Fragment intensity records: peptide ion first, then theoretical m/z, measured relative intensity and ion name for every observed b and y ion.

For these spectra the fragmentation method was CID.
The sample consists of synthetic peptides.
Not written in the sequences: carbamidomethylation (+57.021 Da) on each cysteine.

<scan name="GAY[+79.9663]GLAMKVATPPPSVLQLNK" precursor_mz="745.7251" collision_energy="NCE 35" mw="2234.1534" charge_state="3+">
<ms2>
<ion mass="261.156" rel_int="2" ion="y2"/>
<ion mass="372.096" rel_int="3" ion="b3"/>
<ion mass="374.240" rel_int="2" ion="y3"/>
<ion mass="401.245" rel_int="1" ion="y7++"/>
<ion mass="429.117" rel_int="1" ion="b4"/>
<ion mass="449.771" rel_int="4" ion="y8++"/>
<ion mass="486.225" rel_int="4" ion="b9++"/>
<ion mass="498.298" rel_int="11" ion="y9++"/>
<ion mass="502.298" rel_int="2" ion="y4"/>
<ion mass="521.743" rel_int="2" ion="b10++"/>
<ion mass="542.201" rel_int="6" ion="b5"/>
<ion mass="546.824" rel_int="100" ion="y10++"/>
<ion mass="572.267" rel_int="5" ion="b11++"/>
<ion mass="597.348" rel_int="11" ion="y11++"/>
<ion mass="613.238" rel_int="7" ion="b6"/>
<ion mass="615.382" rel_int="8" ion="y5"/>
<ion mass="620.793" rel_int="5" ion="b12++"/>
<ion mass="632.867" rel_int="3" ion="y12++"/>
<ion mass="669.320" rel_int="4" ion="b13++"/>
<ion mass="682.401" rel_int="6" ion="y13++"/>
<ion mass="714.451" rel_int="36" ion="y6"/>
<ion mass="717.846" rel_int="11" ion="b14++"/>
<ion mass="761.362" rel_int="1" ion="b15++"/>
<ion mass="801.483" rel_int="3" ion="y7"/>
<ion mass="810.896" rel_int="2" ion="b16++"/>
<ion mass="811.969" rel_int="3" ion="y15++"/>
<ion mass="847.487" rel_int="3" ion="y16++"/>
<ion mass="867.438" rel_int="2" ion="b17++"/>
<ion mass="872.374" rel_int="2" ion="b8"/>
<ion mass="898.536" rel_int="9" ion="y8"/>
<ion mass="904.029" rel_int="2" ion="y17++"/>
<ion mass="931.468" rel_int="2" ion="b18++"/>
<ion mass="932.540" rel_int="4" ion="y18++"/>
<ion mass="971.442" rel_int="4" ion="b9"/>
<ion mass="988.010" rel_int="2" ion="b19++"/>
<ion mass="995.588" rel_int="15" ion="y9"/>
<ion mass="1042.479" rel_int="6" ion="b10"/>
<ion mass="1045.031" rel_int="2" ion="b20++"/>
<ion mass="1054.055" rel_int="3" ion="y19++"/>
<ion mass="1092.641" rel_int="10" ion="y10"/>
<ion mass="1143.527" rel_int="13" ion="b11"/>
<ion mass="1193.689" rel_int="2" ion="y11"/>
<ion mass="1264.726" rel_int="1" ion="y12"/>
<ion mass="1363.794" rel_int="1" ion="y13"/>
</ms2>
</scan>

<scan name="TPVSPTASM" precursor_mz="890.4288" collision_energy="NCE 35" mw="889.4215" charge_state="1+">
<ms2>
<ion mass="298.176" rel_int="2" ion="b3"/>
<ion mass="308.127" rel_int="2" ion="y3"/>
<ion mass="385.208" rel_int="9" ion="b4"/>
<ion mass="409.175" rel_int="5" ion="y4"/>
<ion mass="482.261" rel_int="5" ion="b5"/>
<ion mass="506.228" rel_int="100" ion="y5"/>
<ion mass="583.309" rel_int="11" ion="b6"/>
<ion mass="593.260" rel_int="66" ion="y6"/>
<ion mass="654.346" rel_int="41" ion="b7"/>
<ion mass="692.328" rel_int="4" ion="y7"/>
<ion mass="741.378" rel_int="21" ion="b8"/>
<ion mass="789.381" rel_int="10" ion="y8"/>
</ms2>
</scan>

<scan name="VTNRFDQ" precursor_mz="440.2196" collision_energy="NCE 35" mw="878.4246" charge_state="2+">
<ms2>
<ion mass="147.076" rel_int="29" ion="y1"/>
<ion mass="201.123" rel_int="32" ion="b2"/>
<ion mass="262.103" rel_int="22" ion="y2"/>
<ion mass="315.166" rel_int="1" ion="b3"/>
<ion mass="340.162" rel_int="3" ion="y5++"/>
<ion mass="367.185" rel_int="54" ion="b6++"/>
<ion mass="390.685" rel_int="19" ion="y6++"/>
<ion mass="409.172" rel_int="22" ion="y3"/>
<ion mass="471.267" rel_int="22" ion="b4"/>
<ion mass="565.273" rel_int="9" ion="y4"/>
<ion mass="618.336" rel_int="29" ion="b5"/>
<ion mass="679.316" rel_int="99" ion="y5"/>
<ion mass="733.363" rel_int="100" ion="b6"/>
<ion mass="780.363" rel_int="27" ion="y6"/>
</ms2>
</scan>

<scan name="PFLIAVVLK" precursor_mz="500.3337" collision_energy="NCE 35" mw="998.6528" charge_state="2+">
<ms2>
<ion mass="359.265" rel_int="3" ion="y3"/>
<ion mass="471.297" rel_int="10" ion="b4"/>
<ion mass="529.371" rel_int="3" ion="y5"/>
<ion mass="642.455" rel_int="7" ion="y6"/>
<ion mass="740.471" rel_int="100" ion="b7"/>
<ion mass="853.555" rel_int="13" ion="b8"/>
</ms2>
</scan>

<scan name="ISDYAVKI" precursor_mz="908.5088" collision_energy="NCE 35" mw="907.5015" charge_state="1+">
<ms2>
<ion mass="260.197" rel_int="3" ion="y2"/>
<ion mass="316.150" rel_int="2" ion="b3"/>
<ion mass="359.265" rel_int="10" ion="y3"/>
<ion mass="430.302" rel_int="10" ion="y4"/>
<ion mass="479.214" rel_int="3" ion="b4"/>
<ion mass="550.251" rel_int="32" ion="b5"/>
<ion mass="593.366" rel_int="39" ion="y5"/>
<ion mass="649.319" rel_int="100" ion="b6"/>
<ion mass="708.393" rel_int="8" ion="y6"/>
<ion mass="777.414" rel_int="22" ion="b7"/>
<ion mass="795.425" rel_int="23" ion="y7"/>
</ms2>
</scan>

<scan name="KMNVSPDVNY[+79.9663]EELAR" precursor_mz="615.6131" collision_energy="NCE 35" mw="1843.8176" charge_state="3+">
<ms2>
<ion mass="175.119" rel_int="5" ion="y1"/>
<ion mass="187.596" rel_int="1" ion="b3++"/>
<ion mass="246.156" rel_int="30" ion="y2"/>
<ion mass="260.143" rel_int="4" ion="b2"/>
<ion mass="280.647" rel_int="2" ion="b5++"/>
<ion mass="309.166" rel_int="2" ion="y5++"/>
<ion mass="329.173" rel_int="2" ion="b6++"/>
<ion mass="359.240" rel_int="50" ion="y3"/>
<ion mass="374.186" rel_int="3" ion="b3"/>
<ion mass="386.687" rel_int="6" ion="b7++"/>
<ion mass="430.681" rel_int="4" ion="y6++"/>
<ion mass="436.221" rel_int="22" ion="b8++"/>
<ion mass="473.254" rel_int="91" ion="b4"/>
<ion mass="487.703" rel_int="80" ion="y7++"/>
<ion mass="488.283" rel_int="96" ion="y4"/>
<ion mass="493.242" rel_int="20" ion="b9++"/>
<ion mass="537.237" rel_int="51" ion="y8++"/>
<ion mass="560.286" rel_int="69" ion="b5"/>
<ion mass="594.750" rel_int="12" ion="y9++"/>
<ion mass="617.325" rel_int="1" ion="y5"/>
<ion mass="643.277" rel_int="100" ion="y10++"/>
<ion mass="657.339" rel_int="4" ion="b6"/>
<ion mass="679.278" rel_int="22" ion="b11++"/>
<ion mass="686.793" rel_int="100" ion="y11++"/>
<ion mass="736.327" rel_int="9" ion="y12++"/>
<ion mass="743.800" rel_int="20" ion="b12++"/>
<ion mass="772.366" rel_int="64" ion="b7"/>
<ion mass="793.348" rel_int="7" ion="y13++"/>
<ion mass="800.342" rel_int="17" ion="b13++"/>
<ion mass="835.860" rel_int="24" ion="b14++"/>
<ion mass="858.869" rel_int="4" ion="y14++"/>
<ion mass="860.355" rel_int="54" ion="y6"/>
<ion mass="871.434" rel_int="62" ion="b8"/>
<ion mass="974.398" rel_int="37" ion="y7"/>
<ion mass="985.477" rel_int="13" ion="b9"/>
<ion mass="1073.466" rel_int="2" ion="y8"/>
<ion mass="1228.507" rel_int="3" ion="b10"/>
</ms2>
</scan>

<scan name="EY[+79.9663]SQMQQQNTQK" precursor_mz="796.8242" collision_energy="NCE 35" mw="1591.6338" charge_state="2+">
<ms2>
<ion mass="275.171" rel_int="3" ion="y2"/>
<ion mass="373.080" rel_int="13" ion="b2"/>
<ion mass="376.219" rel_int="15" ion="y3"/>
<ion mass="437.723" rel_int="1" ion="y7++"/>
<ion mass="460.112" rel_int="3" ion="b3"/>
<ion mass="490.262" rel_int="37" ion="y4"/>
<ion mass="567.272" rel_int="6" ion="y9++"/>
<ion mass="588.170" rel_int="8" ion="b4"/>
<ion mass="610.788" rel_int="18" ion="y10++"/>
<ion mass="618.321" rel_int="47" ion="y5"/>
<ion mass="719.211" rel_int="23" ion="b5"/>
<ion mass="732.303" rel_int="6" ion="y11++"/>
<ion mass="746.379" rel_int="100" ion="y6"/>
<ion mass="847.269" rel_int="22" ion="b6"/>
<ion mass="874.438" rel_int="89" ion="y7"/>
<ion mass="975.328" rel_int="15" ion="b7"/>
<ion mass="1005.478" rel_int="58" ion="y8"/>
<ion mass="1103.386" rel_int="13" ion="b8"/>
<ion mass="1133.537" rel_int="11" ion="y9"/>
<ion mass="1217.429" rel_int="9" ion="b9"/>
<ion mass="1220.569" rel_int="43" ion="y10"/>
<ion mass="1318.477" rel_int="5" ion="b10"/>
<ion mass="1446.536" rel_int="7" ion="b11"/>
</ms2>
</scan>

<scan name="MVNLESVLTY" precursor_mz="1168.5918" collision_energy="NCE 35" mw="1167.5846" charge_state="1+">
<ms2>
<ion mass="458.243" rel_int="2" ion="b4"/>
<ion mass="495.281" rel_int="1" ion="y4"/>
<ion mass="587.286" rel_int="4" ion="b5"/>
<ion mass="674.318" rel_int="7" ion="b6"/>
<ion mass="711.356" rel_int="3" ion="y6"/>
<ion mass="773.386" rel_int="25" ion="b7"/>
<ion mass="824.440" rel_int="5" ion="y7"/>
<ion mass="886.470" rel_int="49" ion="b8"/>
<ion mass="987.518" rel_int="100" ion="b9"/>
<ion mass="1037.551" rel_int="1" ion="y9"/>
</ms2>
</scan>

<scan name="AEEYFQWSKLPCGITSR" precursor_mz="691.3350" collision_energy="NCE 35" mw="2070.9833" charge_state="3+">
<ms2>
<ion mass="201.087" rel_int="2" ion="b2"/>
<ion mass="330.130" rel_int="3" ion="b3"/>
<ion mass="363.199" rel_int="4" ion="y3"/>
<ion mass="395.697" rel_int="47" ion="y7++"/>
<ion mass="452.239" rel_int="4" ion="y8++"/>
<ion mass="476.283" rel_int="2" ion="y4"/>
<ion mass="493.193" rel_int="5" ion="b4"/>
<ion mass="516.287" rel_int="10" ion="y9++"/>
<ion mass="533.304" rel_int="12" ion="y5"/>
<ion mass="559.803" rel_int="20" ion="y10++"/>
<ion mass="585.267" rel_int="16" ion="b9++"/>
<ion mass="640.261" rel_int="8" ion="b5"/>
<ion mass="641.809" rel_int="17" ion="b10++"/>
<ion mass="652.843" rel_int="23" ion="y11++"/>
<ion mass="716.872" rel_int="13" ion="y12++"/>
<ion mass="768.320" rel_int="11" ion="b6"/>
<ion mass="770.350" rel_int="5" ion="b12++"/>
<ion mass="790.388" rel_int="100" ion="y7"/>
<ion mass="798.861" rel_int="1" ion="b13++"/>
<ion mass="855.403" rel_int="4" ion="b14++"/>
<ion mass="871.938" rel_int="23" ion="y14++"/>
<ion mass="903.472" rel_int="10" ion="y8"/>
<ion mass="905.927" rel_int="1" ion="b15++"/>
<ion mass="936.459" rel_int="43" ion="y15++"/>
<ion mass="954.399" rel_int="7" ion="b7"/>
<ion mass="1041.431" rel_int="6" ion="b8"/>
<ion mass="1169.526" rel_int="13" ion="b9"/>
<ion mass="1282.610" rel_int="18" ion="b10"/>
</ms2>
</scan>

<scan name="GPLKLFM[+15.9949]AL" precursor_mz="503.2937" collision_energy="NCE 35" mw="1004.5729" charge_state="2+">
<ms2>
<ion mass="155.081" rel_int="5" ion="b2"/>
<ion mass="203.139" rel_int="43" ion="y2"/>
<ion mass="268.166" rel_int="23" ion="b3"/>
<ion mass="350.174" rel_int="44" ion="y3"/>
<ion mass="396.261" rel_int="32" ion="b4"/>
<ion mass="402.228" rel_int="18" ion="b7++"/>
<ion mass="426.257" rel_int="7" ion="y7++"/>
<ion mass="437.746" rel_int="66" ion="b8++"/>
<ion mass="474.783" rel_int="25" ion="y8++"/>
<ion mass="497.243" rel_int="14" ion="y4"/>
<ion mass="509.345" rel_int="16" ion="b5"/>
<ion mass="610.327" rel_int="28" ion="y5"/>
<ion mass="656.413" rel_int="44" ion="b6"/>
<ion mass="738.422" rel_int="37" ion="y6"/>
<ion mass="803.448" rel_int="100" ion="b7"/>
<ion mass="851.506" rel_int="16" ion="y7"/>
<ion mass="874.486" rel_int="40" ion="b8"/>
</ms2>
</scan>

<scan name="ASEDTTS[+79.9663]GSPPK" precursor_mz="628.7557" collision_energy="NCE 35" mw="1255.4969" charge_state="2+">
<ms2>
<ion mass="244.166" rel_int="10" ion="y2"/>
<ion mass="288.119" rel_int="1" ion="b3"/>
<ion mass="341.218" rel_int="100" ion="y3"/>
<ion mass="403.146" rel_int="9" ion="b4"/>
<ion mass="428.250" rel_int="3" ion="y4"/>
<ion mass="485.272" rel_int="9" ion="y5"/>
<ion mass="504.194" rel_int="11" ion="b5"/>
<ion mass="549.721" rel_int="14" ion="y10++"/>
<ion mass="593.237" rel_int="14" ion="y11++"/>
<ion mass="605.241" rel_int="5" ion="b6"/>
<ion mass="652.270" rel_int="10" ion="y6"/>
<ion mass="753.318" rel_int="10" ion="y7"/>
<ion mass="772.240" rel_int="1" ion="b7"/>
<ion mass="854.366" rel_int="12" ion="y8"/>
<ion mass="916.293" rel_int="24" ion="b9"/>
<ion mass="969.392" rel_int="18" ion="y9"/>
<ion mass="1013.346" rel_int="1" ion="b10"/>
<ion mass="1098.435" rel_int="3" ion="y10"/>
</ms2>
</scan>